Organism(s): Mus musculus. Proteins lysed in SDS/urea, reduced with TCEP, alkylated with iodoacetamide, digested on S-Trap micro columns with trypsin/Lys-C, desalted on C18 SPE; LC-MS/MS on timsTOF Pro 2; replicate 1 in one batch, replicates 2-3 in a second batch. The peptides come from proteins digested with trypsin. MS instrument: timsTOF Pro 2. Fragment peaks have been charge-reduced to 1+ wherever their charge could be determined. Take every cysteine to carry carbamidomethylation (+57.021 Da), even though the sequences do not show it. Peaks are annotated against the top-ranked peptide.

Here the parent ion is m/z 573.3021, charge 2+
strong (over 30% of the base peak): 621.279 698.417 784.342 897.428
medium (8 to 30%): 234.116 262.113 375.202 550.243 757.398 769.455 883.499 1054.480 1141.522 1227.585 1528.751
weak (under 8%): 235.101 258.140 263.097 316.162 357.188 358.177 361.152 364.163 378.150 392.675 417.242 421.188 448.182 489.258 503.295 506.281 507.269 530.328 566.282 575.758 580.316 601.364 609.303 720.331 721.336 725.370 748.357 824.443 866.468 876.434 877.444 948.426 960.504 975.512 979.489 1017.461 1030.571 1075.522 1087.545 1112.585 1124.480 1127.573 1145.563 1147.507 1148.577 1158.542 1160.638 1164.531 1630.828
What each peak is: 417.242: y3, 530.328: y4, 601.364: y5, 698.417: y6, 769.455: y7, 883.499: y8, 1030.571: y9, 448.182: b4, 866.468: y8-NH3, 507.269: y9-NH3++
Putative IDs:
1. DFNAPALLER 99%
Elemental formula: C51H80N14O16 | Theoretical neutral mass: 1144.5877 Da | Share of listed intensity explained: 20% | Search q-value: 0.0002 | Protein match: Flt3-interacting zinc finger protein 1 (Fiz1, Q9WTJ4)